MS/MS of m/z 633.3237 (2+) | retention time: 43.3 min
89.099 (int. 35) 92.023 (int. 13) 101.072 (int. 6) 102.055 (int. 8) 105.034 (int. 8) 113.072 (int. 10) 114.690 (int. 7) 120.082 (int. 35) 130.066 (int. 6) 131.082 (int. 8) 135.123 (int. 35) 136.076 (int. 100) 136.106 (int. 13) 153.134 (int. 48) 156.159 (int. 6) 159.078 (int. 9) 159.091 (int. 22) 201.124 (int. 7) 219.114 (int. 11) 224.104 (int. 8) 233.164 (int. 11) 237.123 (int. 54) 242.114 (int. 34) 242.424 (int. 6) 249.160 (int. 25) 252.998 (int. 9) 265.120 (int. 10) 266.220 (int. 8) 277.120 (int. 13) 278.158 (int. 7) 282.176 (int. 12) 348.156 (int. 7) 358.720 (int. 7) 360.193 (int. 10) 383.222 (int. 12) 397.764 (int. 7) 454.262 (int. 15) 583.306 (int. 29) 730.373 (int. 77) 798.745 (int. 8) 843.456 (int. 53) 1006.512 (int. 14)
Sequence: ASTYLFEATEK[Label:13C(6)], firm
PTMs: a heavy SILAC label on K11
Bonds covered: 9 of 10
Order not fixed by the main ion series: A1-S2
Peaks accounted for:
imm. E	102.055
imm. F	120.082
a2	131.082
y1-18	135.123
imm. Y	136.076
y1-17	136.106
y1	153.134
b2	159.078
internal TY-28	237.123
b3-18	242.114
internal TY	265.120
internal FE	277.120
y2	282.176
internal FEA	348.156
y3	383.222
y4	454.262
y5	583.306
y6	730.373
y7	843.456
y8	1006.512

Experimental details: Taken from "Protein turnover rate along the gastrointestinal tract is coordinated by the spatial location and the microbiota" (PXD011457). Sample species: Mus musculus. Digestion of the proteins employed trypsin. Acquired with HCD fragmentation.